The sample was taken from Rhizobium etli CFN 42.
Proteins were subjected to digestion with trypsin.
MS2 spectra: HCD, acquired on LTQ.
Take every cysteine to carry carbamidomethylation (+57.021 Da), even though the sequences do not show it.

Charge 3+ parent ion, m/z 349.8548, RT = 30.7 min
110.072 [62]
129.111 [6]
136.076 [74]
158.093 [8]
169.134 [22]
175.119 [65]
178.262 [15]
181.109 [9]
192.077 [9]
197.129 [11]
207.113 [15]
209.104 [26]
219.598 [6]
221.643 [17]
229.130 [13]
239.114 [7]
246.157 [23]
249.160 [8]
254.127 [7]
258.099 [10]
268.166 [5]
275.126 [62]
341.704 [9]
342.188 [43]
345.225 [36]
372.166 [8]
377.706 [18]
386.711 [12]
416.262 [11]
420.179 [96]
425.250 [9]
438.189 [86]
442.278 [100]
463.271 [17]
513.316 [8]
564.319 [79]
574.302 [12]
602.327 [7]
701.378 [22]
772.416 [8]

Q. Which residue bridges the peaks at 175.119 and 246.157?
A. They sit 71.038 apart, and that matches alanine (A) (residue mass 71.037).

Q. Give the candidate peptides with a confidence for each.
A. HHYPAPVAR 99%

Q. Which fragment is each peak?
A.
imm H	110.07
imm Y	136.08
y1-NH3+	158.09
internal-PV-CO	169.13
y1+	175.12
internal-PV	197.13
b3++	219.60
y4++	221.64
y2-NH3+	229.13
y2+	246.16
internal-APV	268.17
b2+	275.13
y3+	345.23
b3-H2O+	420.18
y4-NH3+	425.25
b3+	438.19
y4+	442.28
y5+	513.32